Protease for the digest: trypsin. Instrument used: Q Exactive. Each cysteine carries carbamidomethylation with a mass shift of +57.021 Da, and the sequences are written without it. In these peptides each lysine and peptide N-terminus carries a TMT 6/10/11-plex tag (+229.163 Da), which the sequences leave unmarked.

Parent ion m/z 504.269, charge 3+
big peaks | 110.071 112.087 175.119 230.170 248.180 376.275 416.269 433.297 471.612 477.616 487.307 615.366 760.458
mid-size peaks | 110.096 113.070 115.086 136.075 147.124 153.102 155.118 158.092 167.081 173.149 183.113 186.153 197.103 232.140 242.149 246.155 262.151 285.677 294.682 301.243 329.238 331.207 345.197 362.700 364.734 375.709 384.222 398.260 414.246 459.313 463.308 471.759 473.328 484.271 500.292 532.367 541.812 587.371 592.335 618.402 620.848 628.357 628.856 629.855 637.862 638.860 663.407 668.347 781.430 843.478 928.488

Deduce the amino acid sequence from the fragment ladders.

The neutral mass of the precursor (m/z 504.269, 3+) is 1509.785 Da.

y series, C-terminal end first, starting from the mass of water plus a proton (19.018):
y1 175.119: +156.101 = R
y2 232.140: +57.021 = G
y3 331.207: +99.067 = V
Subtract the last y ion from the whole peptide (MH+): 1179.59 = unidentified residues

The b-ion series, read from the N-terminus, with a start of 1.007 (one proton):
b1 329.238: +328.231 = V with the terminal +229.16
b2 416.269: +87.031 = S
b3 487.307: +71.038 = A
b4 615.366: +128.059 = Q
b6 843.478: +228.112 = a gap that could be D + L/I, or E + V, or M + P

From b 843.478, y 331.207 and the neutral mass: 337.11 = unidentified residues

The steps fix VSAQ<228.112><337.11>VGR, where a mass stands for residues that they leave open.

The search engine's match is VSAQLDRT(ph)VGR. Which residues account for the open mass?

- LD: calculated 228.111, observed 228.112
- RT(ph): calculated 337.115, observed 337.11
Whole peptide: calculated 1509.787 Da, measured 1509.785.

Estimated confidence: secure
Ion assignments: 175.119: y1, 232.140: y2, 331.207: y3, 329.238: b1, 416.269: b2, 487.307: b3, 615.366: b4, 843.478: b6, 500.292: b7^2, 158.092: y1-NH3, 414.246: y4-H3PO4, 285.677: y5-H3PO4^2, 398.260: b2-H2O, 541.812: b8-H3PO4^2, 301.243: a1, 459.313: a3, 587.371: a4, 471.612: precursor-H3PO4^3, 112.087: R-NH3 immonium, 230.170: tag ion